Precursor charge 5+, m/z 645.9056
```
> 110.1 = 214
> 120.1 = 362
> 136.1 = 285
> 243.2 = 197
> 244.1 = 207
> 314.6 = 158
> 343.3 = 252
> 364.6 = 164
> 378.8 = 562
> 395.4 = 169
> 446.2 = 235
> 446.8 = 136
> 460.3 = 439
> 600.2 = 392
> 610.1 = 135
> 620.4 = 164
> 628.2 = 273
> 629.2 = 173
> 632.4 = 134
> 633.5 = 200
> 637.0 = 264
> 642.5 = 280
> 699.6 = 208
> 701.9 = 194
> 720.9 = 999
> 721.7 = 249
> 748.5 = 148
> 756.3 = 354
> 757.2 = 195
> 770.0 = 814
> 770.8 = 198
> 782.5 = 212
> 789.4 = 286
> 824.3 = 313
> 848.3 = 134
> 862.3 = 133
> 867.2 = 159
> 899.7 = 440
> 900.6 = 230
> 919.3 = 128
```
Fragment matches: y2 (244.1) | y6 (789.4) | y6++ (395.4) | y12++ (782.5) | y14++ (899.7) | y14+++ (600.2) | y17+++ (701.9) | y18+++ (720.9) | y19+++ (770.0) | y20+++ (824.3) | b5 (628.2) | b5++ (314.6) | b6++ (343.3) | b7 (756.3) | b7++ (378.8) | b8 (919.3) | b8++ (460.3) | prec-H2O^5 (642.5) | immonium H (110.1) | immonium F (120.1) | immonium Y (136.1) | b7 iso1 (757.2)
Putative peptide: HHHTDGAYFGTGFPHMLFM[Oxidation]VHPEYRPK, 0.55; alternatively HHHTDGAYFGTGFPHM[Oxidation]LFMVHPEYRPK, 0.35
The peaks do not settle the modification site.
Observed mass: 3224.492 Da

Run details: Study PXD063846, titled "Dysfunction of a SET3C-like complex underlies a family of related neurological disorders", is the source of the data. Sample organism: Mus musculus. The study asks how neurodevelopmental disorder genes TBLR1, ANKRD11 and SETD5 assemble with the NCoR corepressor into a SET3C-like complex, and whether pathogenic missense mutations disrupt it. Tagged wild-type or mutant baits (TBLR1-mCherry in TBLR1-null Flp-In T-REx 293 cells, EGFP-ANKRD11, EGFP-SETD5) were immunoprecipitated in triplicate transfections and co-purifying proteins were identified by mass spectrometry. Recorded for this sample: material: cells; treatment: bait: wild-type EGFP-ANKRD11. Digestion enzyme: trypsin. Peptide fragmentation: HCD. Fragments were measured at unit resolution, so match them within 0.5 m/z.